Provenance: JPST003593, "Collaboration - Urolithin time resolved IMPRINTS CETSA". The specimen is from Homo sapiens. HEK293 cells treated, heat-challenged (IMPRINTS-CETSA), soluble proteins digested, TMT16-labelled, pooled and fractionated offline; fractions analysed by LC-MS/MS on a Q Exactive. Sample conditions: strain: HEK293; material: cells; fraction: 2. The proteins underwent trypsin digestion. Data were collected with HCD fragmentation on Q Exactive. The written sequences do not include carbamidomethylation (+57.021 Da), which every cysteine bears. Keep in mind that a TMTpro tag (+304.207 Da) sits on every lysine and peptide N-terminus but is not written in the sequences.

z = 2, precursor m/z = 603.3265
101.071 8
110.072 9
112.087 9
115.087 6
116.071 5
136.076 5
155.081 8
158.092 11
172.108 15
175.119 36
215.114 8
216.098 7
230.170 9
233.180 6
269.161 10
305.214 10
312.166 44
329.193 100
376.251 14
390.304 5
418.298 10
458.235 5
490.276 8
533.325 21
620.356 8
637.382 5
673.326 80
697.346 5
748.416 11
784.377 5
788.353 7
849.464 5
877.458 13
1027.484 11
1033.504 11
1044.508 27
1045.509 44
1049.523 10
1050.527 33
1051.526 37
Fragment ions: 101.071 [imm(Q)]; 112.087 [imm(R-NH3)]; 155.081 [PG internal]; 158.092 [y1-NH3]; 175.119 [y1]; 215.114 [y2-NH3]; 216.098 [SQ internal]; 305.214 [whole tag]; 312.166 [y3-NH3]; 329.193 [y3]; 390.304 [a1]; 418.298 [b1]; 458.235 [y4]; 533.325 [b2]; 620.356 [b3]; 673.326 [y6]; 748.416 [b4]; 788.353 [y7]; 849.464 [a5]; 877.458 [b5]
Top hit: LDSQEPGR (99%)
Theoretical neutral mass: 1204.6373 Da
Precursor error: +1.0 ppm
Explained intensity: 60%
Cleavages seen: 6 of 7
Source protein: Uncharacterized protein CXorf38 (CXorf38, Q8TB03)
Location: 305-312
Organism: Homo sapiens
Neutral mass: 1204.638 Da